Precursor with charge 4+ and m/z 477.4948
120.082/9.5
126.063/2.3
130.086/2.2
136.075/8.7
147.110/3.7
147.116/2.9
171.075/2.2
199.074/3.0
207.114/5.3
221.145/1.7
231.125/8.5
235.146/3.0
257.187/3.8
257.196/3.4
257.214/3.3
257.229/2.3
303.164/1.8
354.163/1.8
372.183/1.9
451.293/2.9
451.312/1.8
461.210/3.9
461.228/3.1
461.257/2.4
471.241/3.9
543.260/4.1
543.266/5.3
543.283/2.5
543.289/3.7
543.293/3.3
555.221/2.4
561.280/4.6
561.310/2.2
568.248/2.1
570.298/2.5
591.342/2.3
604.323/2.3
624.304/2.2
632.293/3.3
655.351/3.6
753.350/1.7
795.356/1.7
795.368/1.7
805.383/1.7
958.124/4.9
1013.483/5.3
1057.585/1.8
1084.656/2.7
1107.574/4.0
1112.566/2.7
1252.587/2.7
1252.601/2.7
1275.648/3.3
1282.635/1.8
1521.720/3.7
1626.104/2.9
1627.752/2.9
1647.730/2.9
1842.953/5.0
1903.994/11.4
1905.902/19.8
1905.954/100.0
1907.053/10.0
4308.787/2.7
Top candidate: (-17.03)-QSPKHAYVKDDTM(+15.99)FLK - near certain, 99%
Elemental formula: C86H131N21O26S
Calculated monoisotopic mass: 1905.9295 Da
Precursor error: +10.8 ppm
Share of listed intensity explained: 22%
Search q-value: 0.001
From protein: TNF receptor-associated factor 1 (TRAF1, Q13077)
Protein positions: 394-409
Species: Homo sapiens
Peak identities:
120.08,immonium F
130.09,y1-NH3
136.08,immonium Y
147.11,y1
171.08,a2
199.07,b2
471.24,internal-HAYV
543.27,b5-H2O
561.28,b5
570.30,y14+++
604.32,a6
632.29,b6
655.35,y5
753.35,y6-NH3
795.37,b7
1013.48,y8
1112.57,y9
1252.60,b11
1275.65,y10
1647.73,b14

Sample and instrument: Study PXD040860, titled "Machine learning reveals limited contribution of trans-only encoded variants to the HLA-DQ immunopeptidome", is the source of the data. Source organism: Homo sapiens. Sample conditions: run type: fraction series; strain: IHW09063; material: HLA-homozygous B lymphoblastoid cells; medium: RPMI with 15% fetal bovine serum and sodium pyruvate; extract: HLA-DQ-bound peptides (SPVL3 antibody affinity eluate); fraction: RP-HPLC fraction 19. There was no protease digestion in this experiment. Data acquired on TripleTOF 5600.